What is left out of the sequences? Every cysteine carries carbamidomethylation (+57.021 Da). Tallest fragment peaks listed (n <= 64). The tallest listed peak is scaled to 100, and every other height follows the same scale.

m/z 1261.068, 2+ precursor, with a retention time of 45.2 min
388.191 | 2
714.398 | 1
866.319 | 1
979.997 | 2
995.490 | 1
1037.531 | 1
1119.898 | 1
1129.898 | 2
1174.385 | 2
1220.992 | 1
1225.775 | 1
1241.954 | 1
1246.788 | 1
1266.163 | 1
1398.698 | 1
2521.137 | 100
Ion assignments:
714.40 y6
866.32 b6
1398.70 y12
2521.14 prec
Putative IDs:
- VWAHY[Phospho]EEQPVEEVMPVLEEK, 60%

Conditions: Source organism: Homo sapiens. Sample details: strain: HEK293T; material: cell lysate; extract: TiO2 phosphopeptide enrichment. Digestion: trypsin.